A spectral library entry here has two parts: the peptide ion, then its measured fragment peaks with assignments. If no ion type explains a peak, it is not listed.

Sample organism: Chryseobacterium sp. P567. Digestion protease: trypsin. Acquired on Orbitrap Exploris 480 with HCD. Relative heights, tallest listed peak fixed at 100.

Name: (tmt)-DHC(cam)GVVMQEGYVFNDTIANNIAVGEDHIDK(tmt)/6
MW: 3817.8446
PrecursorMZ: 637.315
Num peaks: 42
110.0710 30 immonium H
120.0805 100 immonium F
136.0754 96 immonium Y
186.0870 10 internal-AN
187.1440 8 internal-TI-CO
215.1385 9 internal-TI
228.1338 9 internal-NI
229.0929 8 internal-NN
230.0768 8 internal-ND
230.1698 27 whole tag
262.1183 11 internal-FN
315.1295 14 internal-QEG
350.1576 17 b4(2+)
371.2255 15 y4(2+)
376.2753 61 y1
377.1439 9 internal-FND
399.6917 45 b5(2+)
428.7408 10 y5(2+)
449.2259 63 b6(2+)
482.2555 8 b2
491.3021 53 y2
514.7460 31 b7(2+)
521.7716 48 y7(2+)
571.3058 37 y8(2+)
578.7743 37 b8(2+)
604.3856 39 y3
606.8241 95 y9(2+)
643.2964 23 b9(2+)
663.3669 10 y10(2+)
671.8064 73 b10(2+)
741.4442 16 y4
753.3382 26 b11(2+)
770.3825 8 a5
798.3724 29 b5
802.8696 13 b12(2+)
812.9270 14 y13(2+)
856.4707 12 y5
897.4412 30 b6
1028.4806 20 b7
1042.5364 27 y7
1141.6001 11 y8
1212.6401 12 y9
ID confidence: 99%

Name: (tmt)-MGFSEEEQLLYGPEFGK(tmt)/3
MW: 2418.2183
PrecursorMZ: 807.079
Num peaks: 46
120.0806 4 immonium F
136.0755 27 immonium Y
155.0814 17 internal-GP
199.1075 19 internal-PE-CO
214.1545 4 internal-QL-CO
227.1024 23 internal-PE
230.1700 27 whole tag
240.0977 20 internal-EQ-H2O
241.0818 16 internal-EE-H2O
242.1497 4 internal-QL
258.1081 15 internal-EQ
259.0923 24 internal-EE
284.1237 15 internal-GPE
361.2103 6 b1
369.1393 5 internal-EEQ-H2O
374.1710 4 internal-PEF
376.2755 22 y1
387.1504 6 internal-EEQ
394.7287 3 y5-H2O(2+)
403.7341 21 y5(2+)
418.2325 6 b2
433.2969 80 y2
537.3047 4 a3
565.3002 28 b3
580.3651 83 y3
634.3214 8 b4-H2O
652.3326 29 b4
691.3952 8 y4-H2O
709.4089 23 y4
753.3776 6 a5
763.3605 5 b5-H2O
781.3739 70 b5
845.4681 3 y6-H2O
863.4805 100 y6
882.4211 7 a6
892.4014 5 b6-H2O
910.4160 82 b6
1011.4638 7 a7
1021.4424 4 b7-H2O
1026.5436 50 y7
1039.4585 46 b7
1139.6370 6 y8
1149.5067 5 b8-H2O
1167.5173 90 b8
1280.6019 33 b9
1393.6876 14 b10
ID confidence: 99%

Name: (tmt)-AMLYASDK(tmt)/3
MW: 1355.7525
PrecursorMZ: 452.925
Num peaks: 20
136.0758 100 immonium Y
159.0766 2 internal-AS
175.0717 3 internal-SD-CO
203.0663 3 internal-SD
230.1704 23 whole tag
273.2126 3 a1
301.2075 15 b1
376.2762 79 y1
404.2535 7 a2
432.2483 53 b2
491.3032 24 y2
517.3377 13 a3
545.3322 72 b3
560.3218 3 y3-H2O
578.3351 36 y3
631.3615 9 y4-H2O
649.3726 15 y4
680.4008 7 a4
708.3957 29 b4
779.4343 5 b5
ID confidence: 99%

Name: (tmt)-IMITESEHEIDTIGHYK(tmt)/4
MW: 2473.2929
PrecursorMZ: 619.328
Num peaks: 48
110.0711 100 immonium H
136.0756 3 immonium Y
167.0927 6 internal-GH-CO
195.0875 7 internal-GH
230.1701 12 whole tag
239.1138 2 internal-EH-CO
249.0980 2 internal-EH-H2O
267.1087 6 internal-EH
315.2592 2 a1
338.7025 12 y3(2+)
343.2542 7 b1
367.2134 7 y4(2+)
376.2757 24 y1
474.2951 12 b2
481.2599 3 y10(3+)
481.5936 5 y10(3+) isotope
495.2192 2 internal-HEID
531.7928 2 y7(2+)
532.2941 2 y7(2+) isotope
539.3387 48 y2
585.8050 9 b8(2+)
586.3064 9 b8(2+) isotope
587.3782 10 b3
588.3333 3 y8(2+)
615.0784 2 p-NH3(4+)
615.3297 2 p-NH3(4+) isotope
650.3260 15 b9(2+)
650.8275 20 b9(2+) isotope
652.8561 3 y9(2+)
653.3569 5 y9(2+) isotope
670.4156 4 b4-H2O
676.3977 7 y3
688.4262 6 b4
706.8680 4 b10(2+)
707.3691 6 b10(2+) isotope
721.3854 3 y10(2+)
721.8867 5 y10(2+) isotope
733.4188 15 y4
764.3812 9 b11(2+)
805.8996 5 b12-H2O(2+)
814.9049 3 b12(2+)
817.4681 7 b5
846.5017 2 y5
886.4897 3 b6-H2O
904.5012 5 b6
1005.5481 2 a7
1015.5334 3 b7-H2O
1033.5426 12 b7
ID confidence: 99%

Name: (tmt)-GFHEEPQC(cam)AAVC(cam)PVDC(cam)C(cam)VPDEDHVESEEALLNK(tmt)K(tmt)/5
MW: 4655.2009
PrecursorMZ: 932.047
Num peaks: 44
133.0428 15 immonium C(cam)
226.1183 10 internal-PQ
230.1697 12 whole tag
303.1115 8 internal-C(cam)AA
312.1551 11 internal-PVD
357.1588 12 internal-VC(cam)P
376.2751 12 y1
386.1489 7 internal-PQC(cam)
415.2052 17 b5(2+)
436.0953 5 internal-DC(cam)C(cam)
463.7317 9 b6(2+)
472.1853 12 internal-C(cam)PVD
527.7604 22 b7(2+)
528.2208 6 internal-PQC(cam)AA
571.3177 11 b3
607.7756 30 b8(2+)
632.2160 10 internal-PVDC(cam)C(cam)
643.2942 50 b9(2+)
678.8127 70 b10(2+)
700.3608 13 b4
728.3467 17 b11(2+)
731.2840 10 internal-PVDC(cam)C(cam)V
745.4520 9 y9(2+)
771.0757 24 y16(3+)
808.3615 8 b12(2+)
809.9718 17 y10(2+)
829.4018 58 b5
847.5741 6 y3
859.5052 10 y11(2+)
928.0362 17 y12(2+)
949.1292 7 y20(3+)
960.6563 6 y4
985.5552 6 y13(2+)
1014.5016 22 y22(3+)
1050.0709 8 y14(2+)
1054.5134 8 b7
1067.8470 9 y23(3+)
1147.1055 7 y16-H2O(2+)
1156.1107 100 y16(2+)
1205.6466 8 y17(2+)
1356.6229 5 b10
1365.6781 6 y19(2+)
1423.1945 7 y20(2+)
1455.6860 7 b11
ID confidence: 99%

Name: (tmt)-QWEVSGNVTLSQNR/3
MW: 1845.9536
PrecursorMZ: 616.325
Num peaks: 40
145.0609 8 internal-SG
169.0972 5 internal-VS-H2O
172.0718 6 internal-GN
175.1190 15 y1
183.1129 3 internal-VT-H2O
187.1076 4 internal-VS
187.1440 11 internal-TL-CO
201.1237 4 internal-VT
215.1393 5 internal-TL
216.0980 5 internal-SQ
230.1703 17 whole tag
259.1036 13 internal-SGN
272.1359 8 y2-NH3
289.1621 8 y2
358.1715 4 internal-VSGN
358.2292 22 b1
417.2206 8 y3
430.2278 5 internal-TLSQ
487.2299 7 y4-NH3
504.2528 57 y4
516.3075 16 a2
544.3075 27 b2
645.3551 10 a3
673.3510 94 b3
700.3745 5 y6-H2O
701.3565 6 y6-NH3
718.3840 100 y6
744.4243 6 a4
772.4188 46 b4
817.4501 14 y7
841.4370 3 b5-H2O
859.4502 17 b5
898.4601 5 b6-H2O
916.4723 22 b6
931.4921 6 y8
988.5182 8 y9
1002.5203 9 a7
1030.5150 43 b7
1058.5259 6 y10-NH3
1075.5476 10 y10
ID confidence: 99%